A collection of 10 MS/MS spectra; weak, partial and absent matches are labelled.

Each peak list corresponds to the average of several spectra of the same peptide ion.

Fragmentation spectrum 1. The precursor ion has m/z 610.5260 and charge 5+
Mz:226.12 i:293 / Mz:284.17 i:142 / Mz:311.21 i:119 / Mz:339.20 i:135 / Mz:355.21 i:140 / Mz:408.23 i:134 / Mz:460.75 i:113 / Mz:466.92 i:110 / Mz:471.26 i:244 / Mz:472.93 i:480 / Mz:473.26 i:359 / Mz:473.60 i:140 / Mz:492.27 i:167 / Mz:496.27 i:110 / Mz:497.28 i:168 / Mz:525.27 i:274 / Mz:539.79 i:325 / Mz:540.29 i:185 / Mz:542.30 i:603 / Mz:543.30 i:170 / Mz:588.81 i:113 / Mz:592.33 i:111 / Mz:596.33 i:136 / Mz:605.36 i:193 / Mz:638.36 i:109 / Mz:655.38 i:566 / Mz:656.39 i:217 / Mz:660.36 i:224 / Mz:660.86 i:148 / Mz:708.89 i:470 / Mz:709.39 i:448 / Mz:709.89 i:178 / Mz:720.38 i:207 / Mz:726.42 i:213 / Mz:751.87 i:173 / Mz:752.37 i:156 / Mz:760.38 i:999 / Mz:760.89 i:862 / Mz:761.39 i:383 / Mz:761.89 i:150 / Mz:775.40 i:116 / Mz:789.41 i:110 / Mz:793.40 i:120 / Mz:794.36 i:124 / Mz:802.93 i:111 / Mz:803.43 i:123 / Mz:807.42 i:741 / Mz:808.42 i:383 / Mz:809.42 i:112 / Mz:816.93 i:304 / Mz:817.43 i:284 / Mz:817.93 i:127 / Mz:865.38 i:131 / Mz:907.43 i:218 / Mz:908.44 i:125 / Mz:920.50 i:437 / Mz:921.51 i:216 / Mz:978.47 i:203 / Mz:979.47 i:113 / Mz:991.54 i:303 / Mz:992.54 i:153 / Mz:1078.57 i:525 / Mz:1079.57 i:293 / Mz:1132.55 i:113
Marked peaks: y6 542.30, y7 655.38, y23(3+) 775.40, y24(3+) 794.36, b4 355.21, b8 726.42, y6-NH3 525.27, y7-NH3 638.36, b8-NH3 709.39, a3 226.12, y6 13C 543.30, y7 13C 656.39
Likeliest peptide: VGPTGEKGDM[Oxidation]GDKGQKGTVGRHGKIGPIGAK
Conf.: low

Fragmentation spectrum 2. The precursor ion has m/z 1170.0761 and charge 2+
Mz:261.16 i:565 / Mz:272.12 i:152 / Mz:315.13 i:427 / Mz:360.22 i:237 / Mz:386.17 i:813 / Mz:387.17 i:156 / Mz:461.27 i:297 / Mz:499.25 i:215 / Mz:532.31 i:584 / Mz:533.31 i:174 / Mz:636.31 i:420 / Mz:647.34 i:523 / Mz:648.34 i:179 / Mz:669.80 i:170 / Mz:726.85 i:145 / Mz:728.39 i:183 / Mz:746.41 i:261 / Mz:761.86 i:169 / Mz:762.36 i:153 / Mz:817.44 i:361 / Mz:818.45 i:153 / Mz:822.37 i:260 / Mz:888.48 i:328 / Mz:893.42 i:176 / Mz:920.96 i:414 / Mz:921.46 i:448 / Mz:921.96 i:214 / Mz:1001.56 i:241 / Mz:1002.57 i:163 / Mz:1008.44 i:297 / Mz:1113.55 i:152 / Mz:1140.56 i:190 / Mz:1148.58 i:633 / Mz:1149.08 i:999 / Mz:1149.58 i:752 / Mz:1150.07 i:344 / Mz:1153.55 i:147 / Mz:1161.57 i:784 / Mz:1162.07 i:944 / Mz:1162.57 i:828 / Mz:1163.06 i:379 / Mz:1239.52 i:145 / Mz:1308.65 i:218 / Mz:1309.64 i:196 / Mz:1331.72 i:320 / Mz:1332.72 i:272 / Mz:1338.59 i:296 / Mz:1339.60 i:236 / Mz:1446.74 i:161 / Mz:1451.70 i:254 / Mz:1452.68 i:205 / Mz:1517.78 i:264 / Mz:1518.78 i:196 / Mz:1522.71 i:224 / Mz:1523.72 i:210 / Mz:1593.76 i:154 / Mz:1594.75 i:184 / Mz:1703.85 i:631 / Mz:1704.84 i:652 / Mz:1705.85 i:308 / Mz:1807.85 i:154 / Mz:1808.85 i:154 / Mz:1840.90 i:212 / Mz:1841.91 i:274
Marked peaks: y2 272.12, y3 386.17, y6 822.37, y11 1338.59, y11(2+) 669.80, y12 1451.70, y12(2+) 726.85, y13 1522.71, y13(2+) 761.86, y14 1593.76, b7 746.41, b8 817.44, b9 888.48, b10 1001.56, b15 1517.78, y4-NH3 532.31, y8-H2O 1008.44, b7-H2O 728.39, p-H2O(2+) 1161.57, y3 13C 387.17, y4-NH3 13C 533.31, b8 13C 818.45, b10 13C 1002.57, y11 13C 1339.60, y12 13C 1452.68, b15 13C 1518.78, y13 13C 1523.72, y14 13C 1594.75
Likeliest peptide: QNSELSSAALQALGFC[Carbamidomethyl]LYNPR
Conf.: fairly high
Theoretical neutral mass: 2338.1376 Da | Taxon: Mus musculus

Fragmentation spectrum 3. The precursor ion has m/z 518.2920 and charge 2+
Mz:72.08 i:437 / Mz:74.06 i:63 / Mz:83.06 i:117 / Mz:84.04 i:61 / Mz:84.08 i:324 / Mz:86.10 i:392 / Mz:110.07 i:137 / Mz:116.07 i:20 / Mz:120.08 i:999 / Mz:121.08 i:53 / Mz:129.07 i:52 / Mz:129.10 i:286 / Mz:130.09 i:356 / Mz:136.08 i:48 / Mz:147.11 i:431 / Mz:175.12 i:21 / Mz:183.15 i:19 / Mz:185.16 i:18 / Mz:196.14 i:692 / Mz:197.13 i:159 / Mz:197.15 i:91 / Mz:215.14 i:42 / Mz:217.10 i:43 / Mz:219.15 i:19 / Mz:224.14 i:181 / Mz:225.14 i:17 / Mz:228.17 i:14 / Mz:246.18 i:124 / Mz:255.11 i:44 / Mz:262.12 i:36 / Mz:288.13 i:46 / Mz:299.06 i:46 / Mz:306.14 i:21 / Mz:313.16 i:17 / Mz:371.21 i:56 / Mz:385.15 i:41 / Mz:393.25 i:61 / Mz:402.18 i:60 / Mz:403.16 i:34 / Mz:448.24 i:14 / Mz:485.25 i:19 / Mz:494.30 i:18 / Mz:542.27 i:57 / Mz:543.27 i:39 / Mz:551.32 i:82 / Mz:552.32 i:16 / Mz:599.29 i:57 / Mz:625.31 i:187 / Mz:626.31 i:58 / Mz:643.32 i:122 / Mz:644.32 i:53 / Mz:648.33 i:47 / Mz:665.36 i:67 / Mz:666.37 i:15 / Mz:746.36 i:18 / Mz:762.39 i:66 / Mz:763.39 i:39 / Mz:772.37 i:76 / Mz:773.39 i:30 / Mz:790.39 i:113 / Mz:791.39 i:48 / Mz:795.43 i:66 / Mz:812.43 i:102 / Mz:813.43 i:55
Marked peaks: y1 147.11, y3 402.18, y5 643.32, b3 393.25, y1-H2O 129.10, y1-NH3 130.09, b6-H2O 772.37, a6 762.39, y2 or b2 246.18, b6 or y6 790.39, V immonium 72.08, L/I immonium 86.10, F immonium 120.08, y5 13C 644.32
Likeliest peptide: MNFLQRVK
Conf.: fairly high
Theoretical neutral mass: 1034.5695 Da | Taxon: Mus musculus

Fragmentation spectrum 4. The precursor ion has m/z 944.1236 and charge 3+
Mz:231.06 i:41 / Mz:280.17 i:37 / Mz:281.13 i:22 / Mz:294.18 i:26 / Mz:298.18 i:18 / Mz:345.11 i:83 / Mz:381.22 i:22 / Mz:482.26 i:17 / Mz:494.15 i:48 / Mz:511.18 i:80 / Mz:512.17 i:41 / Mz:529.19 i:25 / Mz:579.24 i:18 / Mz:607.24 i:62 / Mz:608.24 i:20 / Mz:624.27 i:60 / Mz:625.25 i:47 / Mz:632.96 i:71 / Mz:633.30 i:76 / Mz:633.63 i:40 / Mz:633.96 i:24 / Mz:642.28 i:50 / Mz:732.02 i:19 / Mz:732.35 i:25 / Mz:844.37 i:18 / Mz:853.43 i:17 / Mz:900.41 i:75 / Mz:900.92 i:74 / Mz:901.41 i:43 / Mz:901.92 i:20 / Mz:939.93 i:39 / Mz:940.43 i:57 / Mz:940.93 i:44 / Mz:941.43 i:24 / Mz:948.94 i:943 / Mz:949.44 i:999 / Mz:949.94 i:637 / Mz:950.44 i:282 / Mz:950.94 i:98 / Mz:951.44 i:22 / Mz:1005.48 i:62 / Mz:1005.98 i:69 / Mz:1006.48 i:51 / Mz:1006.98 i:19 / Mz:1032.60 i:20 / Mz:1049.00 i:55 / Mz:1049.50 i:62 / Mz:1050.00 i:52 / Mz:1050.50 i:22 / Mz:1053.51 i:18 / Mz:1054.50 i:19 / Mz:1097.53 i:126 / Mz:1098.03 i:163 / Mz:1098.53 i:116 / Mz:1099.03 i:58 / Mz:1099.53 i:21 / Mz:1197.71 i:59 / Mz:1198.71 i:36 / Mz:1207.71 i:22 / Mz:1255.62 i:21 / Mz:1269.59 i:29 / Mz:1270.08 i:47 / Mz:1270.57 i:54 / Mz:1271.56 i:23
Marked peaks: y2 294.18, y4 494.15, b5 633.30, b9 1049.50, y5-NH3 624.27
Likeliest peptide: EYLRAVSETNDAIREALEEFAEM[Oxidation]K
Conf.: fairly high
Theoretical neutral mass: 2829.3491 Da | Taxon: Mus musculus

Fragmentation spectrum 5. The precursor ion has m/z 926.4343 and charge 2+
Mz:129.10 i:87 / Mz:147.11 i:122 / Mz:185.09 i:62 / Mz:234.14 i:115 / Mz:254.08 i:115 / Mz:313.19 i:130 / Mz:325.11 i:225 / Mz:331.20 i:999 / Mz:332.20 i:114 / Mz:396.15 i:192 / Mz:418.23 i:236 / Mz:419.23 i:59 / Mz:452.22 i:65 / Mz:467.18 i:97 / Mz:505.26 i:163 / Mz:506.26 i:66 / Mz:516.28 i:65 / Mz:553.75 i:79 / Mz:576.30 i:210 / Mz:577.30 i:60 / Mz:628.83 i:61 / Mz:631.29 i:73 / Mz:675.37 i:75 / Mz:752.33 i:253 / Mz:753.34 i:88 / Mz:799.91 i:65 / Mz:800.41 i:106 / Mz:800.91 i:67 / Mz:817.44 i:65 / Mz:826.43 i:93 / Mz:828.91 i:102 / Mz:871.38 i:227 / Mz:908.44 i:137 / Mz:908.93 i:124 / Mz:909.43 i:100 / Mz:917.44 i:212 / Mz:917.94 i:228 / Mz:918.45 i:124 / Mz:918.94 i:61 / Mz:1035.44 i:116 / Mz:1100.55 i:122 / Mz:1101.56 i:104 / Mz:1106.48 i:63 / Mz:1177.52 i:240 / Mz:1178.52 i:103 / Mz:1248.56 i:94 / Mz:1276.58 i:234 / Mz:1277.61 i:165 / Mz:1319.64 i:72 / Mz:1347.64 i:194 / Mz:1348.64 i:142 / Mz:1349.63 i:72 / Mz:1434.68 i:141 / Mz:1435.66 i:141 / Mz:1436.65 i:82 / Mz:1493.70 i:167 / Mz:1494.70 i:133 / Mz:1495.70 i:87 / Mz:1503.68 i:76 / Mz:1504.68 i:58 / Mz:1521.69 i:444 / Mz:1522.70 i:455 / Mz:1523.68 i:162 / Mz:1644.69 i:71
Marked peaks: y11(2+) 631.29, y12 1347.64, y14 1521.69, b5 505.26, b8 826.43, a1 129.10, a15 1493.70, b3-H2O or y2-H2O 313.19, y2 or b3 331.20, b4 or y3 418.23, y14-H2O(2+) or b15-H2O(2+) 752.33, y13 or b14 1434.68, p-H2O(2+) 917.44, b5 13C 506.26, y12 13C 1348.64, y14 13C 1522.70
Likeliest peptide: RSSSSSSM[Oxidation]SSAYTVSRR
Conf.: fairly high
Theoretical neutral mass: 1850.8541 Da | Taxon: Mus musculus

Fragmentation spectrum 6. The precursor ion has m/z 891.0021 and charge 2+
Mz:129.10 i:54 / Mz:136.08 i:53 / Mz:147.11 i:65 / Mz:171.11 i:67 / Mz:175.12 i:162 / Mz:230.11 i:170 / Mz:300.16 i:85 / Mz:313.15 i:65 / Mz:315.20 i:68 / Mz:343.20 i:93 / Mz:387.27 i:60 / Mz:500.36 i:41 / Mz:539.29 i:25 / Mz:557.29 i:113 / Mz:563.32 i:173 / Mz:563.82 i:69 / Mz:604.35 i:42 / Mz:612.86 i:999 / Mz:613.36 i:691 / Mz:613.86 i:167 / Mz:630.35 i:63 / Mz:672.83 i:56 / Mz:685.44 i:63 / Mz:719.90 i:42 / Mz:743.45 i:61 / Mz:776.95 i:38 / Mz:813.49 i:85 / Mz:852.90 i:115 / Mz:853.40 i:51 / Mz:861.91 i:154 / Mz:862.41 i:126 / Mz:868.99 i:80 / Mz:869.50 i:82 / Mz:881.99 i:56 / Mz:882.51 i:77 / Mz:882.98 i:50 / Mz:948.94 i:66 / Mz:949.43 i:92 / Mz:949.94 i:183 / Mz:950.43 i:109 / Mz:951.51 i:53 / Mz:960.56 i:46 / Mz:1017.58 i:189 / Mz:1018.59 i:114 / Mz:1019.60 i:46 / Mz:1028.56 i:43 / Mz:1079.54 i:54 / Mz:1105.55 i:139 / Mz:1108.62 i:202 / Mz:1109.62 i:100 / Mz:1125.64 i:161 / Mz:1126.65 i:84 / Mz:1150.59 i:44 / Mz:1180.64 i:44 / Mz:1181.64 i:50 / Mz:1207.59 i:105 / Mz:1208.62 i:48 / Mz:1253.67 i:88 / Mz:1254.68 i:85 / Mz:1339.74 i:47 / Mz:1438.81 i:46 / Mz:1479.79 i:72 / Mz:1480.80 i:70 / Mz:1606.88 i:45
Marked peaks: y1 175.12, y3 387.27, y9 1105.55, b6 813.49, b9 1125.64, b9(2+) 563.32, b13 1606.88, b9-NH3 1108.62, p-H2O(2+) 881.99, b9-NH3 13C 1109.62, b9 13C 1126.65
Likeliest peptide: DWQVFHQALLRLVR
Conf.: fairly high
Theoretical neutral mass: 1779.9897 Da | Taxon: Mus musculus

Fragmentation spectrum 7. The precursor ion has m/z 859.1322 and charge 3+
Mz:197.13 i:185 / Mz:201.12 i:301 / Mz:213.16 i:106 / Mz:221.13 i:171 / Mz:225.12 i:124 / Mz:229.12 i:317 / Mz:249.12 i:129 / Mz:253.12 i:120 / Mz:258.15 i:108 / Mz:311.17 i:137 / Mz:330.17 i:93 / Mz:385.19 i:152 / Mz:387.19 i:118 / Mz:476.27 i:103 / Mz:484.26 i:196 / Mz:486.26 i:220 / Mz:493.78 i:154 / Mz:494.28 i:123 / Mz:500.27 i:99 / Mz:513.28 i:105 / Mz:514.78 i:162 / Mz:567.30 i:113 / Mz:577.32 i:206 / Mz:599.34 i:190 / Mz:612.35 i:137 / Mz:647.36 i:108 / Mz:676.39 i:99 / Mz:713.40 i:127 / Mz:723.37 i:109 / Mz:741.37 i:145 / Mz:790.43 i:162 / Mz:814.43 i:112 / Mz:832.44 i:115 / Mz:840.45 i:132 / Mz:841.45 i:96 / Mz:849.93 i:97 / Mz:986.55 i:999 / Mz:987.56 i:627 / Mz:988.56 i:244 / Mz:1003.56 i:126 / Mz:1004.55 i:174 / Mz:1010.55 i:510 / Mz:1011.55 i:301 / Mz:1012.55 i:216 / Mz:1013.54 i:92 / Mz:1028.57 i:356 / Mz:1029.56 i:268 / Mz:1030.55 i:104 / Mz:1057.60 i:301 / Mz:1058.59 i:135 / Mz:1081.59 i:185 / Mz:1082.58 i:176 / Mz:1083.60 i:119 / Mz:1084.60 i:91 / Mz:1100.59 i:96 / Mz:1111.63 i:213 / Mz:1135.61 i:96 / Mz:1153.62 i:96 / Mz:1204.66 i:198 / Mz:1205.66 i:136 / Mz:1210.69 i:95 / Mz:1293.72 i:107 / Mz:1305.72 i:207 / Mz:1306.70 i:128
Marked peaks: y4 486.26, y6 713.40, y8(2+) 494.28, y5-H2O 567.30, y7-H2O 832.44, a2 249.12, a5 577.32
Likeliest peptide: EFTLNLFHGPITFAHHKVEIPK
Conf.: fairly high
Theoretical neutral mass: 2574.3747 Da

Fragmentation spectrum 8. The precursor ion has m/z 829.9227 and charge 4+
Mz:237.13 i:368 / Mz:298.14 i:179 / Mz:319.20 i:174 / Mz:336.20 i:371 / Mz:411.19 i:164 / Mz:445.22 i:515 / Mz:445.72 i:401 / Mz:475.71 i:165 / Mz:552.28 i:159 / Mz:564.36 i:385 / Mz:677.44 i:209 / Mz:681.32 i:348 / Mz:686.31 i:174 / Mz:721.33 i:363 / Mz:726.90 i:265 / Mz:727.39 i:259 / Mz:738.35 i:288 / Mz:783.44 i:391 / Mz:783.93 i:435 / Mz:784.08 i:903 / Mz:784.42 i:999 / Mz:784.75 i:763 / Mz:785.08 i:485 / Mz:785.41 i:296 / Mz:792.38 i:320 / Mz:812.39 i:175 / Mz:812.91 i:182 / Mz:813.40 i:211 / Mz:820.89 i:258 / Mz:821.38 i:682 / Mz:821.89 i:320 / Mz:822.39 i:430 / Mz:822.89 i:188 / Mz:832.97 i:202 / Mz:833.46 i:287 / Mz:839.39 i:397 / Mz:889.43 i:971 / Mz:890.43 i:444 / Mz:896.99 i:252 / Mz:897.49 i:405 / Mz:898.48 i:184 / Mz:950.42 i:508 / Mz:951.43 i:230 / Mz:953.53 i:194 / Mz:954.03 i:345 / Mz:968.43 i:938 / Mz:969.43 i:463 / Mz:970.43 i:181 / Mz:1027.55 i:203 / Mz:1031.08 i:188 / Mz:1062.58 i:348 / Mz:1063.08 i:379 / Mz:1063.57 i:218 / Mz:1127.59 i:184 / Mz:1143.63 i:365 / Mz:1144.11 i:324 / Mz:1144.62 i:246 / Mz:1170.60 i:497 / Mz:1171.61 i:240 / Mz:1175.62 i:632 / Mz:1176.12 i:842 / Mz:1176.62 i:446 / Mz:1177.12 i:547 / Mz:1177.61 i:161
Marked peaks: y4 564.36, y5 677.44, y6 792.38, y14(2+) 832.97, y15(2+) 897.49, y16(2+) 954.03, y20(2+) 1175.62, y20(3+) 784.42, b7-H2O 812.39, b7-NH3 813.40
Likeliest peptide: QEITDKDHTVSRLEETNSVLTKDIEM[Oxidation]LR
Conf.: fairly high
Theoretical neutral mass: 3315.6616 Da | Taxon: Mus musculus

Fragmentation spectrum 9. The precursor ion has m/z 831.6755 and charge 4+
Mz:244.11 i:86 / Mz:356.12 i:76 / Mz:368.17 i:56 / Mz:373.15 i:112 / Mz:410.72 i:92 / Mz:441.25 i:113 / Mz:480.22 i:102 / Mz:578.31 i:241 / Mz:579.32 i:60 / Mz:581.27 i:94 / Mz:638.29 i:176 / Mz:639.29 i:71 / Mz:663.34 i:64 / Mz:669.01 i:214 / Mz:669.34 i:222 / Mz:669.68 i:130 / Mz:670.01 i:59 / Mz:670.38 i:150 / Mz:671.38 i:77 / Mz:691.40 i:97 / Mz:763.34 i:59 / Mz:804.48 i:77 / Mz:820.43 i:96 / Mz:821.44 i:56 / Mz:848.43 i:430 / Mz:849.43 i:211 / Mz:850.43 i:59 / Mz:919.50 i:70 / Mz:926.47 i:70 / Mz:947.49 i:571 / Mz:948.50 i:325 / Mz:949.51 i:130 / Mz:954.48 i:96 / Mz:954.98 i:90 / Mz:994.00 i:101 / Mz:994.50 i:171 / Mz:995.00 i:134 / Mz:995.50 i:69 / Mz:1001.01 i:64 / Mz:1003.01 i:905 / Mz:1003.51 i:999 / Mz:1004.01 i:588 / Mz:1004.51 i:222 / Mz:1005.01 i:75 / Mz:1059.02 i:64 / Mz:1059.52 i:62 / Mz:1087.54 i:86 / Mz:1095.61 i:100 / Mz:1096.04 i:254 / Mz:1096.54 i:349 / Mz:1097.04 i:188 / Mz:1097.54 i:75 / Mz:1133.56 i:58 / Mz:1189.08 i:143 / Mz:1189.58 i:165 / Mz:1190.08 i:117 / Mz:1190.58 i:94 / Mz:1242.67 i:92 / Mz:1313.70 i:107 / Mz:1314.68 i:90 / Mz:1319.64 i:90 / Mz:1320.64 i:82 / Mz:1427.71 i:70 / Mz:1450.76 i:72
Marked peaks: y9 1133.56, y16(2+) 947.49, y20(2+) 1189.58, b9 1059.52, b17(2+) 994.50, b19(2+) 1096.54, y6-NH3 or y11(2+) 669.34, b19-NH3(2+) or b19-H2O(2+) 1087.54, b22(2+) or y11-H2O 1319.64
Likeliest peptide: VEMEIVNMLEKNTTLLKFGYHFTQQGPR
Conf.: fairly high
Theoretical neutral mass: 3322.6842 Da

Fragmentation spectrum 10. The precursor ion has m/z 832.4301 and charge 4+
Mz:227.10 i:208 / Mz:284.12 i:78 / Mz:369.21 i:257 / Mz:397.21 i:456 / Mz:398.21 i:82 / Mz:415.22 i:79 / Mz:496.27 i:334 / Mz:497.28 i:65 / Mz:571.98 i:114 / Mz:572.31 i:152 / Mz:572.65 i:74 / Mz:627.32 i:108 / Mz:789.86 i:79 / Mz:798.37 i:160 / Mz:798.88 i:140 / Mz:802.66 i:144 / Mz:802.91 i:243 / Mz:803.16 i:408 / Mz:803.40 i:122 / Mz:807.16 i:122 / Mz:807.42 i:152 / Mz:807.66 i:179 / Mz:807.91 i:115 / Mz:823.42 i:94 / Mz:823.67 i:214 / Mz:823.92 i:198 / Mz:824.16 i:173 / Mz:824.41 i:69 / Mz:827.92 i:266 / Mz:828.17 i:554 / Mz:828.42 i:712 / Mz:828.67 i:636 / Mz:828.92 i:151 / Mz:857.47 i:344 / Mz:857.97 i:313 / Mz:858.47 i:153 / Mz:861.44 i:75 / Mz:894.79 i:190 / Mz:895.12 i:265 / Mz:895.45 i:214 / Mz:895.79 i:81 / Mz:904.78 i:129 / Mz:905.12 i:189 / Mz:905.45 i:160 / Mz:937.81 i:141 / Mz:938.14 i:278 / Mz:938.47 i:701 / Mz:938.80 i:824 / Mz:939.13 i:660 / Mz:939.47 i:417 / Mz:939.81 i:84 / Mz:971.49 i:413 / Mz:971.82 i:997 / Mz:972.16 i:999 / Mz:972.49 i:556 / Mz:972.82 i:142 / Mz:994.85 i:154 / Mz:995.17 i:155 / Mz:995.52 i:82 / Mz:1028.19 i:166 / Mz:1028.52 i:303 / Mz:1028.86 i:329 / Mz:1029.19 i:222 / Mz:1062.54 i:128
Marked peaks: y2 284.12, y5 627.32, y13(2+) 789.86, y14(2+) 857.97, y14(3+) 572.65, b14(2+) 807.42, y3-H2O or b4-H2O 397.21, y4-H2O or b5-H2O 496.27, y23(3+) or b24(3+) 938.47, y24(3+) or b25(3+) 971.49, p-H2O(4+) 828.17
Likeliest peptide: EEVGVEVKLRSEEKHRDVC[Carbamidomethyl]YSIGLVMKH
Conf.: medium

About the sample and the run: The sample comes from Mus musculus. MS/MS fragmentation: HCD. MS2 resolution: low (0.5 m/z tolerance).